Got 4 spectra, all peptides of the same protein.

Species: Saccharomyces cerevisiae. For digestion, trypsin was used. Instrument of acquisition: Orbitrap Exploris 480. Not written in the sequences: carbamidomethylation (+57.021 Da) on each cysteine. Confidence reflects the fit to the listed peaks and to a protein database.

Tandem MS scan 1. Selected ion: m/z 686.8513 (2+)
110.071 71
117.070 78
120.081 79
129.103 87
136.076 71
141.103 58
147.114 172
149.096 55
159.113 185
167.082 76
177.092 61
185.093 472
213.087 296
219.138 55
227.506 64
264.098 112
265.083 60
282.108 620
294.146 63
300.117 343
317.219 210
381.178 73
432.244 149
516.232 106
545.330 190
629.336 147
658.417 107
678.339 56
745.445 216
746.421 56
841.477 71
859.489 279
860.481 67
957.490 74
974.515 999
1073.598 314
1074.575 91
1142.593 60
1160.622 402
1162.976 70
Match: DPSVDNSLLDGIK - high, 99%
Fragment assignments:
ion	m/z
y1	147.114
y3	317.219
y4	432.244
y5	545.330
y6	658.417
y7	745.445
y8	859.489
y9	974.515
y10	1073.598
y11	1160.622
y12^2+	629.336
b2	213.087
b3	300.117
y1-H2O	129.103
y8-H2O	841.477
y9-NH3	957.490
y11-H2O	1142.593
b3-H2O	282.108
b4-H2O	381.178
a2	185.093
p-NH3^2+	678.339

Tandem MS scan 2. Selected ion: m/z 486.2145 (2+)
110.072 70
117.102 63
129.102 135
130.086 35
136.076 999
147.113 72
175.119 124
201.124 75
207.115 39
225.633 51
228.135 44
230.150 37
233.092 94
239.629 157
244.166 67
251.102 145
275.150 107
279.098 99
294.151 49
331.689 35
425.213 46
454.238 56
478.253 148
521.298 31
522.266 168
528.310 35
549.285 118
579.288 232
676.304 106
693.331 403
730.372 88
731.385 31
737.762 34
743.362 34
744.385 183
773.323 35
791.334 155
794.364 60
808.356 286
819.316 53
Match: YDNGPSYR - high, 99%
Fragment assignments:
ion	m/z
y1	175.119
y3	425.213
y4	522.266
y5	579.288
y6	693.331
y7	808.356
b2	279.098
y6-NH3	676.304
y7-NH3	791.334
a2	251.102
imm Y	136.076

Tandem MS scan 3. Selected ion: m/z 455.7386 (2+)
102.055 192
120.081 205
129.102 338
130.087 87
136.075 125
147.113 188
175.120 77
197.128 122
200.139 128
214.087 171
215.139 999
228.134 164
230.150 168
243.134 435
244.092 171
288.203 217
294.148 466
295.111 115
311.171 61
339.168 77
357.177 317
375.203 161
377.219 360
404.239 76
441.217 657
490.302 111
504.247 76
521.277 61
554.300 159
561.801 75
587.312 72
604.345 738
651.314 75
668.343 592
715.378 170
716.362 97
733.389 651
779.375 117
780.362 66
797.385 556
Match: IENIFM(ox)K - high, 99%
Fragment assignments:
ion	m/z
y1	147.113
y2	294.148
y3	441.217
y4	554.300
y5	668.343
y6	797.385
b2	243.134
b3	357.177
y1-H2O	129.102
y1-NH3	130.087
y2-CH4SO	230.150
y3-CH4SO	377.219
y4-CH4SO	490.302
y5-CH4SO	604.345
y5-NH3	651.314
y6-CH4SO	733.389
y6-H2O	779.375
y6-NH3	780.362
b3-H2O	339.168
a2	215.139
int NI-CO	200.139
int NI	228.134
int EN	244.092
int FM(ox)	295.111
int NIF	375.203
int ENIF	504.247
imm E	102.055
imm F	120.081

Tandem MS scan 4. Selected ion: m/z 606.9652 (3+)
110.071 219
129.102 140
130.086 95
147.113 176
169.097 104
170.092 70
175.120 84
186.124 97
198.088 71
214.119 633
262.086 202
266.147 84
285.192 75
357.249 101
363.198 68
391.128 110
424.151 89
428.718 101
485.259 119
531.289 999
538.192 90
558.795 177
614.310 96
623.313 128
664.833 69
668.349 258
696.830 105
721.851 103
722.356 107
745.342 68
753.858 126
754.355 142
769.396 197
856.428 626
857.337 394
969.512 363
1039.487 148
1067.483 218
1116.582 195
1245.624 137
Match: GGVVNM(ox)EFLSTHPASTR - high, 99%
Fragment assignments:
ion	m/z
y1	175.120
y3	363.198
y5	531.289
y5^2+	266.147
y6	668.349
y7	769.396
y8	856.428
y8^2+	428.718
y9	969.512
y9^2+	485.259
y10	1116.582
y10^2+	558.795
y11	1245.624
y11^2+	623.313
y12^2+	696.830
y13^2+	753.858
b3	214.119
y11-H2O^2+	614.310
y12-CH4SO^2+	664.833
y13-CH4SO^2+	721.851
y13-NH3^2+	745.342
a3	186.124
int PA	169.097
int NM(ox)	262.086
int NM(ox)E	391.128
int M(ox)EF	424.151
imm H	110.071
y13-CH4SO^2+ iso1	722.356
y13^2+ iso1	754.355

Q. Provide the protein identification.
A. Mitochondrial metalloendopeptidase OMA1 (OMA1, P36163).

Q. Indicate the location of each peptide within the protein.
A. YDNGPSYR (35-42), IENIFMK (132-138), DPSVDNSLLDGIK (146-158), GGVVNMEFLSTHPASTR (295-311).

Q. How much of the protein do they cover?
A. 45 of 345 residues; coverage 13%.